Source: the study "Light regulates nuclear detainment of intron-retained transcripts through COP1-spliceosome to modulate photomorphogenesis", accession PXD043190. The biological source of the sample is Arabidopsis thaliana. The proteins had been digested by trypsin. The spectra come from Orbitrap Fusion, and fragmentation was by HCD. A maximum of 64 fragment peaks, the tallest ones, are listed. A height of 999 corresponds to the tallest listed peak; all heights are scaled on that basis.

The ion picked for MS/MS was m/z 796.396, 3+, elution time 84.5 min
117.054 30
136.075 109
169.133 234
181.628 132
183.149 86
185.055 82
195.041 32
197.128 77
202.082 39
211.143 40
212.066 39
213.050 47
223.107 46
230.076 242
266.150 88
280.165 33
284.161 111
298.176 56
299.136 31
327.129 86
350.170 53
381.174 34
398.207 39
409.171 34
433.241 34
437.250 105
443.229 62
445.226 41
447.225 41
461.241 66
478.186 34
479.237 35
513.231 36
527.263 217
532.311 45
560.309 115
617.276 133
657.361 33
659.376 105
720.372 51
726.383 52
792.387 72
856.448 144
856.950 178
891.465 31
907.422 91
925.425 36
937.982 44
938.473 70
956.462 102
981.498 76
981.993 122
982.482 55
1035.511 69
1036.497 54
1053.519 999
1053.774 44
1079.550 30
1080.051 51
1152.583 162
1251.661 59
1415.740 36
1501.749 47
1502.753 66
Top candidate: DNPVSYPISYVVPPNKPEEDK - 99%
Modifications: none
Elemental formula: C108H163N25O36
Monoisotopic mass: 2386.1693 Da
Intensity explained: 79%
Backbone bonds with an ion: 11 of 20
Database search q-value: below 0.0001
Observed mass: 2386.166 Da
Residues whose order the peaks leave open: D1-N2, P7-I8, S9-Y10, P14-K16, P17-K21
Annotated peaks:
mz,ion
136.075,immonium Y
169.133,internal-PV-CO
183.149,internal-PI-CO
197.128,internal-PV
202.082,a2
211.143,internal-PI
212.066,b2-H2O
213.050,b2-NH3
230.076,b2
266.150,internal-PVS-H2O
280.165,internal-PIS-H2O
284.161,internal-PVS
298.176,internal-PIS
299.136,a3
327.129,b3
350.170,internal-VSY
409.171,b4-NH3
437.250,internal-PPNK
447.225,internal-PVSY
461.241,internal-SYPI
513.231,b5
527.263,y9++
560.309,internal-PISYV
617.276,y5
657.361,internal-PVSYPI
659.376,internal-PISYVV
856.448,y15++
856.950,y15++ iso1
937.982,y16++
956.462,y8
981.498,y17++
981.993,y17++ iso1
1035.511,y9-H2O
1036.497,y9-NH3
1053.519,y9
1079.550,y19++
1080.051,y19++ iso1
1152.583,y10
1251.661,y11
1501.749,y13
1502.753,y13 iso1